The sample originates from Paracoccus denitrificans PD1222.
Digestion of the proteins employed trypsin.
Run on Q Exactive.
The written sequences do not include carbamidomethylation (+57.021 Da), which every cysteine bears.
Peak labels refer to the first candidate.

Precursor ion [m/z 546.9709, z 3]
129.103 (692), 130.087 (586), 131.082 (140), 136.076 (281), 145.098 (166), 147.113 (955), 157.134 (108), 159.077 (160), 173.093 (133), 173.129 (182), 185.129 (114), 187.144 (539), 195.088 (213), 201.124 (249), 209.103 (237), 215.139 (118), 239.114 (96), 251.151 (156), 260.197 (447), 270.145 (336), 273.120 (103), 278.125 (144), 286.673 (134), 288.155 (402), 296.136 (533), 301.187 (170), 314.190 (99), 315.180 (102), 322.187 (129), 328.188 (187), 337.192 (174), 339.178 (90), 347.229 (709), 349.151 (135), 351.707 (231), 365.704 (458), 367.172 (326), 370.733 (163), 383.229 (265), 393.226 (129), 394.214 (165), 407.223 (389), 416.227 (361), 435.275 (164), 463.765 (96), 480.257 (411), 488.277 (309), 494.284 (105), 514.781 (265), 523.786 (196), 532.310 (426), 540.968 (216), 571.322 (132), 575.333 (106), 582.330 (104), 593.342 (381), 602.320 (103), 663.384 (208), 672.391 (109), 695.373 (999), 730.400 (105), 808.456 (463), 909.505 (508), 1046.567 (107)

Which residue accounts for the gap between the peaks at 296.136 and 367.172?
The gap amounts to 71.036; the matching residue is alanine (A) at residue mass 71.037.

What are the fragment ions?
y1 147.113, y2 260.197, y3 347.229, y5 532.310, y6 695.373, y7 808.456, y8 909.505, y9 1046.567, y9++ 523.786, y12++ 672.391, y13+++ 494.284, b2 159.077, b3 296.136, b4 367.172, b5 480.257, b6 593.342, b7 730.400, b7++ 365.704, b8++ 416.227, y1-H2O 129.103, y1-NH3 130.087, y9-H2O++ 514.781, y10-H2O++ 571.322, y12-H2O++ 663.384, b3-H2O 278.125, b6-H2O 575.333, b8-H2O++ 407.223, b9-H2O++ 463.765, a2 131.082, a4 339.178, p-H2O+++ 540.968, AI-CO internal 157.134, SL-CO internal 173.129, AI internal 185.129, TL-CO internal 187.144, GH internal 195.088, SL internal 201.124, HA internal 209.103, TL internal 215.139, HT internal 239.114, LH internal 251.151, GQS internal 273.120, HAI internal 322.187, YGQ internal 349.151, HAIL internal 435.275, imm(Y) 136.076

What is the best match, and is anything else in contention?
TGHAILHTLYGQSLK
How sure: firm, 99%
Not ruled out: -